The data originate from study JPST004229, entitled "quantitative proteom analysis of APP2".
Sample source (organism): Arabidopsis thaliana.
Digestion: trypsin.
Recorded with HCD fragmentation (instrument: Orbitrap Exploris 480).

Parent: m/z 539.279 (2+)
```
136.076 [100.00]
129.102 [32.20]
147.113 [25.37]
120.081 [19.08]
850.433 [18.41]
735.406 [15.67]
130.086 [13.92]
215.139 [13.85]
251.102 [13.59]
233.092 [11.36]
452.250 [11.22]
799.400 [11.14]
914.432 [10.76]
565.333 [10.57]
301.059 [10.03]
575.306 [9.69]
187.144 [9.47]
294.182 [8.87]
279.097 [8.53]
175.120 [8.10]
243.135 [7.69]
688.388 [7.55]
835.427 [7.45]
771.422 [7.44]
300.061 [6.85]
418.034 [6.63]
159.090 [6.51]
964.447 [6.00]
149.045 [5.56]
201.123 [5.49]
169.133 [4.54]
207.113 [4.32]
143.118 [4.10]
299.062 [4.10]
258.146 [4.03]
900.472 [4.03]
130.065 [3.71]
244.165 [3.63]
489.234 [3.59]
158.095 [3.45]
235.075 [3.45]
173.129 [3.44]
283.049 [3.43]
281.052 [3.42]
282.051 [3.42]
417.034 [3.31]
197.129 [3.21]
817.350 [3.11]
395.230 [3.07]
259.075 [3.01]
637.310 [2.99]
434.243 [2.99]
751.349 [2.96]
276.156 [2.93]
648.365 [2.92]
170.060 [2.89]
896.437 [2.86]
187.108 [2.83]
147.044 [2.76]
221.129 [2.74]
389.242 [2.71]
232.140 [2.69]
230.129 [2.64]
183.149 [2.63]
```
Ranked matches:
1) IEM[+15.9949]IGELEK (confidence 0.99)
Theoretical neutral mass: 1076.5424 Da
Explained intensity: 26%
Backbone bonds with an ion: 6 of 8
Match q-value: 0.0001
Measured neutral mass: 1076.543 Da
Stretches of unproven order: I1-E2, G5-E6
Fragment assignments: y1 147.113; y2 276.156; y3 389.242; y5 575.306; y6 688.388; y7 835.427; b2 243.135; y1-H2O 129.102; y1-NH3 130.086; y2-H2O 258.146; y7-CH4SO 771.422; y8-CH4SO 900.472; a2 215.139
Probable co-eluting peptide: YDSM[+15.9949]LGTFK/2 at m/z 539.25, with b2 279.097; y2 294.182; y3 395.230; y4 452.250; y5 565.333; y7 799.400; y8 914.432